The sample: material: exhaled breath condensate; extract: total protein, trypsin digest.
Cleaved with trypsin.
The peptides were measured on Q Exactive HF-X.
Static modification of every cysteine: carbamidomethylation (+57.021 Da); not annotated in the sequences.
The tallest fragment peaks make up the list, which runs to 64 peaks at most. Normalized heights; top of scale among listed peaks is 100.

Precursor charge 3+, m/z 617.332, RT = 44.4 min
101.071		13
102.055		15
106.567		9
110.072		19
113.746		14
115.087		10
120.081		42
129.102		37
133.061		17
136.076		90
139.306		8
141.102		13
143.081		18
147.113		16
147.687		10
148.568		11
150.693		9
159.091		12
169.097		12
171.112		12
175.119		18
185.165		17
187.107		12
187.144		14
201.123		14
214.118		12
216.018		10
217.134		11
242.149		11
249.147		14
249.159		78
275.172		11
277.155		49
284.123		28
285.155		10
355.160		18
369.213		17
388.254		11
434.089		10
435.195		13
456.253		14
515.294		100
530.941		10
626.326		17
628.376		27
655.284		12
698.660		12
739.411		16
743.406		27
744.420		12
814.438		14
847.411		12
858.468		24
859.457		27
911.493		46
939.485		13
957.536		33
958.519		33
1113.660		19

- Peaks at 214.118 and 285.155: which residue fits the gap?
  Observed difference: 71.037. Matching residue: alanine (A). Residue mass: 71.037.

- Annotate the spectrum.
  y1 +R at 175.12, y5 at 515.29, y6 +I at 628.38, y7 +D at 743.41, y8 +A at 814.44, y9 +P at 911.49, y9++ at 456.25, b2 +AA at 143.08, b3 +A at 214.12, b4 +A at 285.16, b8 at 626.33, b9 +I at 739.41, b11 +AE at 939.49, y5-H2O++ at 249.15, a2 at 115.09, PAD internal at 284.12, imm Q at 101.07, imm E at 102.06

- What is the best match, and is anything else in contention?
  {"AAAAGGQVIAEPADIPSVGR": "99%"}

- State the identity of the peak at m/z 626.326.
  m/z 626.326 is due to b8, that is, the first 8 residues (AAAAGGQV), charge 1+.

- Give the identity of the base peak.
  For m/z 515.294, the assignment is y5: the last 5 residues (PSVGR), charge 1+.